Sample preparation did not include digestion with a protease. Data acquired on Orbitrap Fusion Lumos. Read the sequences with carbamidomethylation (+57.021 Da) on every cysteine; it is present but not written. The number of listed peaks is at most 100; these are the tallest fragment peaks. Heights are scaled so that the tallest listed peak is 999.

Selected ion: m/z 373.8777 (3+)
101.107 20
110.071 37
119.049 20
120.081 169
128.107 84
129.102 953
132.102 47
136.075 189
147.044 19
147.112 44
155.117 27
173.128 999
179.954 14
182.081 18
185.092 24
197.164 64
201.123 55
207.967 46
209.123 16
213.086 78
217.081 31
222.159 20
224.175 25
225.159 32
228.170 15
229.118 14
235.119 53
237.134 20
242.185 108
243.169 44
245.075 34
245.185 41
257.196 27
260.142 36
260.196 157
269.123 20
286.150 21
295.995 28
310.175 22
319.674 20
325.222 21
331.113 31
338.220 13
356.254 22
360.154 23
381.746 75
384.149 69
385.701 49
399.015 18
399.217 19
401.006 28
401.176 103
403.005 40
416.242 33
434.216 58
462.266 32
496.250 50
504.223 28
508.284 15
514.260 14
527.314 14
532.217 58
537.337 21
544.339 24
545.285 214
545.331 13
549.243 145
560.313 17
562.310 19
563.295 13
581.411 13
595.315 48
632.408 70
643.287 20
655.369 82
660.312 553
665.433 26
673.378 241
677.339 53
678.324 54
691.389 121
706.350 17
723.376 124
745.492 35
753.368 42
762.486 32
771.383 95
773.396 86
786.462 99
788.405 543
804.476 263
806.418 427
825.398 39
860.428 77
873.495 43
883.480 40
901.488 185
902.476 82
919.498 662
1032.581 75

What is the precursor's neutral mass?
Multiplying (m/z − 1.00728) by 3 gives a neutral mass of 1118.611 Da.

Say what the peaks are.
y(1) 132.102, y(2) 260.196, y(5)²⁺ 338.220, y(6) 804.476, y(7) 919.498, y(8) 1032.581, b(2) 201.123, b(7) 860.428, y(2)-H2O 242.185, y(2)-NH3 243.169, y(6)-H2O 786.462, y(7)-H2O 901.488, y(7)-NH3 902.476, y(8)-NH3²⁺ 508.284, a(2) 173.128, parent²⁺ 560.313, int. DER 401.176, int. RMK 416.242, int. IDER 514.260, int. DERM 532.217, int. RMKK 544.339, int. ERMK 545.285, immonium K 101.107

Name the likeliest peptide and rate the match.
SIDERMKKL
Reliability: secure

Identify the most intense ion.
At m/z 173.128 the ion is a(2), which denotes the first 2 residues (SI), charge 1+, minus CO.

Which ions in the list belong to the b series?
b2 and b7.